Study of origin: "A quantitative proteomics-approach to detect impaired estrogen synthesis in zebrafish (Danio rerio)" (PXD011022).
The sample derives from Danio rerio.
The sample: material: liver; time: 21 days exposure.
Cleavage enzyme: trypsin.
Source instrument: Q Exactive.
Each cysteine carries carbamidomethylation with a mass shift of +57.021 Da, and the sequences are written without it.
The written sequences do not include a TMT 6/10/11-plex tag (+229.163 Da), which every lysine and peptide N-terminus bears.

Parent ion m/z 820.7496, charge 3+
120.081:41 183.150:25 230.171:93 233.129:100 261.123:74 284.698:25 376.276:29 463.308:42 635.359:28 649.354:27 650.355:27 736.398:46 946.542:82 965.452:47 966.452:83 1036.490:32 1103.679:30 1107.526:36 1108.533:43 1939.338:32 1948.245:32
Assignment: SNAFSNDAAPYFPLTGDSK
Est. probability: 0.99
Competing matches: none
Modifications: only the fixed ones | Molecular formula: C105[13C]8H168N24[15N]2O35 | Monoisotopic mass: 2459.2374 Da | Mass error: -4.3 ppm | Intensity explained: 74% | Cleavages seen: 9 of 18 | Organism: Danio rerio | Precursor neutral mass: 2459.227 Da | Residues whose order the peaks leave open: S1-F4, S5-D7, P10-F12, P13-L14, G16-D17
Peaks accounted for: {"immonium F": 120.081, "cleaved tag": 230.171, "int(PY-CO)": 233.129, "int(PY)": 261.123, "y1": 376.276, "y2": 463.308, "y4": 635.359, "b4": 649.354, "y5": 736.398, "y7": 946.542, "b7": 965.452, "b8": 1036.490, "b9": 1107.526, "b9 isotope": 1108.533}